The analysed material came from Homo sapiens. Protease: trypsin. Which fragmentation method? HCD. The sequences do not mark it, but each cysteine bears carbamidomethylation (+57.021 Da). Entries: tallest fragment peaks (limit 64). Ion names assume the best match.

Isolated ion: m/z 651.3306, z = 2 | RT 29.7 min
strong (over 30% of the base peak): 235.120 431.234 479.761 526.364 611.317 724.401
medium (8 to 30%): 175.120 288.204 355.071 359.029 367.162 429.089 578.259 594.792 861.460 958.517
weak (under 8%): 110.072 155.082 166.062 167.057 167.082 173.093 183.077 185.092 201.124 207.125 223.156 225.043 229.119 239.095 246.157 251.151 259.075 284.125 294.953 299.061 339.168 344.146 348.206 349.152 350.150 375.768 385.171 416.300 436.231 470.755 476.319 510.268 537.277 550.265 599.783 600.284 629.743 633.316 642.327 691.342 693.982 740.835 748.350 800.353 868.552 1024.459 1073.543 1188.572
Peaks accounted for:
ion	m/z
y1	175.120
y2	246.157
y4	510.268
y5	611.317
y6	724.401
y7	861.460
y7++	431.234
y8	958.517
y8++	479.761
y9	1073.543
y9++	537.277
y10	1188.572
y10++	594.792
b2	229.119
b3	344.146
b5	578.259
b6	691.342
y8-H2O++	470.755
a2	201.124
a5	550.265
parent-H2O++	642.327
internal TA-H2O	155.082
internal TA	173.093
internal PH-CO	207.125
internal HI-CO	223.156
internal PH	235.120
internal HI	251.151
internal PHI	348.206
internal N[+0.9840]PH	350.150
imm H	110.072
Ranked matches:
#1 IDN[+0.9840]PHITYTAR 0.99
Molecular formula: C57H88N16O19; Bond coverage: 9 of 10; Protein match: Leucine-rich repeat neuronal protein 1 (LRRN1, Q6UXK5); Residues: 563-573